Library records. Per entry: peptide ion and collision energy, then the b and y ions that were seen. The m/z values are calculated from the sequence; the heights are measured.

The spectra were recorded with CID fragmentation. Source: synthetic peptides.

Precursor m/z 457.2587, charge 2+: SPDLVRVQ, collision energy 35
[
147.076;6% y1
185.092;14% b2
246.145;16% y2
300.119;32% b3
334.690;5% b6 2+
365.216;6% y6 2+
384.224;7% b7 2+
402.246;47% y3
413.203;87% b4
501.314;100% y4
512.271;19% b5
614.398;27% y5
668.373;15% b6
729.425;46% y6
767.441;19% b7
826.478;1% y7
]

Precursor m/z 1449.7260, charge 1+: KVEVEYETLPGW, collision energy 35
[
585.324;1% b5
748.388;2% b6
877.430;6% b7
978.478;6% b8
1091.562;100% b9
1188.615;3% b10
1245.636;4% b11
]

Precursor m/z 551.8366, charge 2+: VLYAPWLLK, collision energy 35
[
213.160;19% b2
376.223;6% b3
445.760;8% y7 2+
447.260;8% b4
502.302;2% y8 2+
656.413;17% y5
727.450;15% y6
890.513;100% y7
956.560;3% b8
1003.598;2% y8
]

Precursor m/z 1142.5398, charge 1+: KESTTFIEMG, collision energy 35
[
446.225;1% b4
547.272;4% b5
694.341;17% b6
697.323;1% y6
807.425;62% b7
885.402;2% y8
936.467;62% b8
1014.445;3% y9
1067.508;100% b9
]

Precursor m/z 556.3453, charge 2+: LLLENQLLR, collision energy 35
[
175.119;8% y1
227.175;31% b2
288.203;14% y2
340.259;8% b3
401.287;11% y3
443.261;55% y7 2+
469.302;11% b4
499.803;7% y8 2+
529.346;6% y4
583.345;2% b5
643.389;33% y5
711.404;5% b6
772.431;44% y6
824.488;7% b7
885.515;100% y7
937.572;10% b8
998.599;2% y8
]

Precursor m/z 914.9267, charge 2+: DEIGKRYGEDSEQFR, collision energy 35
[
415.182;1% b4
450.246;7% y3
643.792;4% y10 2+
666.321;61% y5
699.378;3% b6
707.839;3% y11 2+
736.350;2% y12 2+
781.348;11% y6
792.892;43% y13 2+
827.871;2% b14 2+
857.413;100% y14 2+
862.442;2% b7
919.463;4% b8
967.412;5% y8
1048.506;18% b9
1130.475;13% y9
1163.533;48% b10
1379.607;6% b12
1507.666;1% b13
1654.734;3% b14
]

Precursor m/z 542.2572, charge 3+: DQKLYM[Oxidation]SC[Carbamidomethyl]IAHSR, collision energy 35
[
175.119;3% y1
200.109;3% y3 2+
235.627;5% y4 2+
244.093;12% b2
262.151;9% y2
292.169;3% y5 2+
372.188;8% b3
398.189;5% b6 2+
399.210;24% y3
415.701;8% y7 2+
441.705;8% b7 2+
470.247;53% y4
485.272;23% b4
489.218;20% y8 2+
521.720;76% b8 2+
570.750;48% y9 2+
578.262;3% b9 2+
583.331;24% y5
613.781;2% b10 2+
627.292;73% y10 2+
648.335;9% b5
682.310;14% b11 2+
691.339;100% y11 2+
725.826;5% b12 2+
743.362;6% y6
795.371;3% b6
830.394;12% y7
882.403;3% b7
1042.433;3% b8
]

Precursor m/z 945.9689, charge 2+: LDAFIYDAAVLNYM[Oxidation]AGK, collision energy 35
[
275.171;2% y3
300.155;2% b3
422.207;5% y4
447.224;12% b4
456.236;1% y8 2+
560.308;18% b5
585.270;18% y5
666.319;1% y12 2+
699.313;85% y6
723.371;9% b6
796.395;9% y14 2+
812.397;100% y7
831.913;5% y15 2+
838.398;12% b7
889.427;4% y16 2+
909.435;20% b8
911.466;62% y8
980.472;27% b9
982.503;46% y9
1053.540;17% y10
1079.541;62% b10
1168.567;30% y11
1192.625;38% b11
1306.668;11% b12
1331.630;79% y12
1444.714;13% y13
1469.731;8% b13
1591.782;2% y14
1616.766;10% b14
1687.804;7% b15
1744.825;2% b16
]